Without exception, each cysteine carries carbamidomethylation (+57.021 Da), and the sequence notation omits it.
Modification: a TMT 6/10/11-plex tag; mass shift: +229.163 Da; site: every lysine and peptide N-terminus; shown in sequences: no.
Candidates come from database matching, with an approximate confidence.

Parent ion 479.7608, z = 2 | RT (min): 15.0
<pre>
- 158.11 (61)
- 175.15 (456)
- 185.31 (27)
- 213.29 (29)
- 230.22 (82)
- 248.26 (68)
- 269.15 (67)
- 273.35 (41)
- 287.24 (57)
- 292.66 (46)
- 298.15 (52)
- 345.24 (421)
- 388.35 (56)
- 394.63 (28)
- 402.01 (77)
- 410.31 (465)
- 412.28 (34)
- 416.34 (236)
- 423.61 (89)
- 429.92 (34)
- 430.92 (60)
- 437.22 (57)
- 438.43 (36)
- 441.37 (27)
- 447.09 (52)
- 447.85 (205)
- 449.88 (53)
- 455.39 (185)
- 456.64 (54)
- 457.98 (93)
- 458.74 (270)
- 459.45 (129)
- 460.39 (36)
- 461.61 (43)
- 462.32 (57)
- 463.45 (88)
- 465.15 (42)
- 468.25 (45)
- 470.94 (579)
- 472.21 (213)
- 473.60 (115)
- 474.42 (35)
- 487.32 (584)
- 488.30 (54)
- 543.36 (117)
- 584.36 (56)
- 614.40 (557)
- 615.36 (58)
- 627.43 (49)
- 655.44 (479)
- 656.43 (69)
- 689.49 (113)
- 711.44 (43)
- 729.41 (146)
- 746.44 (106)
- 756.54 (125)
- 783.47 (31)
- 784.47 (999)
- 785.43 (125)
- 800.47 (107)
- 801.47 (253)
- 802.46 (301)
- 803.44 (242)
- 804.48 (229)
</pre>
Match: DAAPAER [99%]
Modified residues: only the fixed ones
Precursor error: -1.3 ppm
Intensity explained: 55%
Species: Homo sapiens
Precursor neutral mass: 957.507 Da
Order not fixed by the main ion series: none
Annotation:
m/z 158.11: y1-NH3
m/z 175.15: y1
m/z 287.24: y2-NH3
m/z 345.24: b1
m/z 388.35: a2
m/z 416.34: b2
m/z 459.45: a3
m/z 470.94: parent-H2O^2
m/z 472.21: y4
m/z 487.32: b3
m/z 488.30: b3 13C
m/z 543.36: y5
m/z 584.36: b4
m/z 614.40: y6
m/z 615.36: y6 13C
m/z 627.43: a5
m/z 655.44: b5
m/z 656.43: b5 13C
m/z 784.47: b6
m/z 785.43: b6 13C

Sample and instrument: Source organism: Homo sapiens. Proteins were proteolysed with trypsin. Spectra were recorded on Orbitrap Fusion Lumos using CID fragmentation. MS2 resolution: low (0.5 m/z tolerance).